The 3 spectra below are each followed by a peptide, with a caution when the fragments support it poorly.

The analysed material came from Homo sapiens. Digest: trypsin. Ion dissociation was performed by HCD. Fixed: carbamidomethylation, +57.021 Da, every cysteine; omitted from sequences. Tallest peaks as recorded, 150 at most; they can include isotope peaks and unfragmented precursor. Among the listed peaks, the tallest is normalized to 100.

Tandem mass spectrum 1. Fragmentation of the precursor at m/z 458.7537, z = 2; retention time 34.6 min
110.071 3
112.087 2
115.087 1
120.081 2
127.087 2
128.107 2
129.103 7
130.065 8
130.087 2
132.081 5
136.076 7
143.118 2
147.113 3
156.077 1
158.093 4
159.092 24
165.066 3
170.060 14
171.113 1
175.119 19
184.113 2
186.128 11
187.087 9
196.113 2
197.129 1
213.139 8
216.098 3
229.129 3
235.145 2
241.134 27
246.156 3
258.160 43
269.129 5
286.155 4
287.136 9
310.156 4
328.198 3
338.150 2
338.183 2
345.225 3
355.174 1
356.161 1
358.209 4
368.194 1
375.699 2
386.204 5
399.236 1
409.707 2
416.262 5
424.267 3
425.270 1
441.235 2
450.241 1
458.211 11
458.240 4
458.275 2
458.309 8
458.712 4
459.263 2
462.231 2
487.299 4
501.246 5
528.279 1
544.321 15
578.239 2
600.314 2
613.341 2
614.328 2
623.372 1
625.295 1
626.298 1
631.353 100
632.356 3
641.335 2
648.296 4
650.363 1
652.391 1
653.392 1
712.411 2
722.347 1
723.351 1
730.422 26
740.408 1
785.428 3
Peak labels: [(112.087, "immonium R-NH3"), (143.118, "AV-CO internal"), (158.093, "y1-NH3"), (159.092, "immonium W"), (171.113, "AV internal"), (175.119, "y1"), (216.098, "SGA internal"), (229.129, "y2-NH3"), (246.156, "y2"), (258.160, "a2"), (286.155, "b2"), (287.136, "SGAA internal"), (328.198, "y3-NH3"), (345.225, "y3"), (355.174, "b3-H2O"), (399.236, "y4-NH3"), (416.262, "y4"), (450.241, "precursor-NH3++"), (487.299, "y5"), (501.246, "b5"), (544.321, "y6"), (613.341, "y7-H2O"), (614.328, "y7-NH3"), (631.353, "y7"), (632.356, "y7 M+1"), (712.411, "y8-H2O"), (730.422, "y8")]
Proposed peptides:
#1 WVSGAAVAR: 0.99

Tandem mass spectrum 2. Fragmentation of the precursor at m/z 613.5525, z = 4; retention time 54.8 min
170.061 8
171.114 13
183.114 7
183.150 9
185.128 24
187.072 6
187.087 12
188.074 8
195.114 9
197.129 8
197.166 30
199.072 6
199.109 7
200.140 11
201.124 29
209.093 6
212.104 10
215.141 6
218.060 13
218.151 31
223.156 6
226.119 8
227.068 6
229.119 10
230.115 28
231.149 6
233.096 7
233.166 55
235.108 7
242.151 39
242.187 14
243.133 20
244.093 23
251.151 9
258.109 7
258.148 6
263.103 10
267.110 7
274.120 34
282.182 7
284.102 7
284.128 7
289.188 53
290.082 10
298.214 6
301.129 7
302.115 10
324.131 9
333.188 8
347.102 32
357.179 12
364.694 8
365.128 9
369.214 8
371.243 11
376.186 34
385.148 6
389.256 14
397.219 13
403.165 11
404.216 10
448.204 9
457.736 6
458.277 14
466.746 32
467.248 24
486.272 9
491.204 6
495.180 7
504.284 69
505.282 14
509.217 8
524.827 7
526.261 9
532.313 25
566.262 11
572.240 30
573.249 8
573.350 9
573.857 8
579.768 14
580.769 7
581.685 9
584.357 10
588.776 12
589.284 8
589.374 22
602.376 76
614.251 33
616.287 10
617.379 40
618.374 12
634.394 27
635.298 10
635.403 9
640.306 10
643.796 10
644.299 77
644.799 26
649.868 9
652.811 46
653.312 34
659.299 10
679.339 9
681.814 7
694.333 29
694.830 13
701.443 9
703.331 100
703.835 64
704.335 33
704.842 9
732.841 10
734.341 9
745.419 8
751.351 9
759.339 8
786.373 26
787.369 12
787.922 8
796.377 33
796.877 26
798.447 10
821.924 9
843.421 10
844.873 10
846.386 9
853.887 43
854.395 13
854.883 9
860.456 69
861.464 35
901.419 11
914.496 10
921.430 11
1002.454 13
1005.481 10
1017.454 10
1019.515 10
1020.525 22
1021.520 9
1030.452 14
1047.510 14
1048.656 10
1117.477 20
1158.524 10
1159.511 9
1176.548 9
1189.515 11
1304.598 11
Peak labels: [(187.072, "DA internal"), (200.140, "y2-H2O"), (201.124, "y2-NH3"), (212.104, "TQ-H2O internal"), (218.151, "y2"), (229.119, "DL internal"), (230.115, "TQ internal"), (235.108, "FD-CO internal"), (242.151, "LQ internal"), (242.187, "b2"), (244.093, "QD internal"), (258.109, "QE internal"), (258.148, "y5-NH3++"), (263.103, "FD internal"), (274.120, "DW-CO internal"), (289.188, "y3"), (302.115, "DW internal"), (357.179, "DLQ internal"), (371.243, "b3-H2O"), (376.186, "IFD internal"), (389.256, "b3"), (403.165, "DWT internal"), (404.216, "y4"), (457.736, "y8-H2O++"), (466.746, "y8++"), (467.248, "y8++ M+1"), (486.272, "b4-H2O"), (504.284, "b4"), (532.313, "y5"), (579.768, "y10-H2O++"), (588.776, "y10++"), (643.796, "y11-H2O++"), (644.299, "y11-NH3++"), (644.799, "y11-NH3++ M+1"), (652.811, "y11++"), (653.312, "y11++ M+1"), (694.333, "b11-NH3++"), (694.830, "b11-NH3++ M+1"), (703.331, "y12++"), (703.835, "y12++ M+1"), (704.335, "y12++ M+2"), (704.842, "y12++ M+3"), (745.419, "b6"), (751.351, "b12-H2O++"), (796.377, "y13++"), (796.877, "y13++ M+1"), (843.421, "b7-NH3"), (844.873, "y14-H2O++"), (853.887, "y14++"), (854.395, "y14++ M+1"), (860.456, "b7"), (861.464, "b7 M+1"), (1047.510, "y9"), (1159.511, "y10-NH3"), (1176.548, "y10"), (1304.598, "y11")]
Proposed peptides:
#1 KIFDLQDWTQEDERDKDAAK: 0.99

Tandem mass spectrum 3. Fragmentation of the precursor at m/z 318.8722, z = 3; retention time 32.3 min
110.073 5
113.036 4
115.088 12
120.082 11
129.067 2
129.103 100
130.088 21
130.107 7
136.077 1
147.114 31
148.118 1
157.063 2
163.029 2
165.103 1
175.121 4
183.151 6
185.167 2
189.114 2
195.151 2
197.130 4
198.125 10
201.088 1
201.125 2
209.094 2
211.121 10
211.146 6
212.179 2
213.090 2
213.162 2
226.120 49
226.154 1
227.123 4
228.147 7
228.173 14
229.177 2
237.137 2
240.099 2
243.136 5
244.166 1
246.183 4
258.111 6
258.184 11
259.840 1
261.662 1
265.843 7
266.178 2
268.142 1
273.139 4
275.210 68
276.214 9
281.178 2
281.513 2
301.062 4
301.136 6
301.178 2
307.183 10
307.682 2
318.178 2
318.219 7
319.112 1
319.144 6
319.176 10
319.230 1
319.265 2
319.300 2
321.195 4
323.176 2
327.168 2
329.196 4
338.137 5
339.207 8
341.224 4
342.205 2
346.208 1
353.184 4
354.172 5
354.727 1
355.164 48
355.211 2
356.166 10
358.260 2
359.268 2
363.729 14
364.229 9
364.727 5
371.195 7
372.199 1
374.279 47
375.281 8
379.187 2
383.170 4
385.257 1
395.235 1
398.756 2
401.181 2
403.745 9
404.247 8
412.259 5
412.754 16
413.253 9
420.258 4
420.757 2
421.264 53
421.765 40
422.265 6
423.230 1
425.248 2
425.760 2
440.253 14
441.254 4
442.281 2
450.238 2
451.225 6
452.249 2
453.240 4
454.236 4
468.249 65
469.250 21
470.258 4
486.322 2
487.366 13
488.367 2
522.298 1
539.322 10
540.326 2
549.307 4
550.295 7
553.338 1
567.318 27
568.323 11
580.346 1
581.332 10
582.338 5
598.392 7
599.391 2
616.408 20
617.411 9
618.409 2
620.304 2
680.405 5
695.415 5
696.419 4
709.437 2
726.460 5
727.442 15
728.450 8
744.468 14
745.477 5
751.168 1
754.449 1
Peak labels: [(129.103, "y1-H2O"), (130.088, "y1-NH3"), (130.107, "y1-H2O M+1"), (147.114, "y1"), (148.118, "y1 M+1"), (183.151, "a2"), (185.167, "LV-CO internal"), (198.125, "PQ-CO internal"), (211.146, "b2"), (213.162, "LV internal"), (226.120, "PQ internal"), (227.123, "PQ internal M+1"), (228.173, "VK internal"), (229.177, "VK internal M+1"), (240.099, "QE-H2O internal"), (243.136, "EL internal"), (258.111, "QE internal"), (258.184, "y2-NH3"), (275.210, "y2"), (276.214, "y2 M+1"), (281.178, "y7+++"), (321.195, "b3-H2O"), (339.207, "b3"), (342.205, "ELV internal"), (353.184, "QEL-H2O internal"), (355.164, "PQE internal"), (356.166, "PQE internal M+1"), (363.729, "y6-H2O++"), (364.229, "y6-H2O++ M+1"), (364.727, "y6-H2O++ M+2"), (371.195, "QEL internal"), (372.199, "QEL internal M+1"), (374.279, "y3"), (375.281, "y3 M+1"), (412.259, "y7-H2O++"), (412.754, "y7-NH3++"), (413.253, "y7-NH3++ M+1"), (421.264, "y7++"), (421.765, "y7++ M+1"), (422.265, "y7++ M+2"), (440.253, "a4"), (441.254, "a4 M+1"), (450.238, "b4-H2O"), (451.225, "b4-NH3"), (468.249, "b4"), (469.250, "b4 M+1"), (470.258, "b4 M+2"), (487.366, "y4"), (488.367, "y4 M+1"), (553.338, "a5"), (567.318, "PQELV internal"), (568.323, "PQELV internal M+1"), (581.332, "b5"), (582.338, "b5 M+1"), (598.392, "y5-H2O"), (599.391, "y5-H2O M+1"), (616.408, "y5"), (617.411, "y5 M+1"), (618.409, "y5 M+2"), (680.405, "b6"), (695.415, "PQELVK internal"), (696.419, "PQELVK internal M+1"), (726.460, "y6-H2O"), (727.442, "y6-NH3"), (728.450, "y6-NH3 M+1"), (744.468, "y6"), (745.477, "y6 M+1")]
Proposed peptides:
#1 IPQELVKK: 0.50
#2 IPQEIVKK: 0.50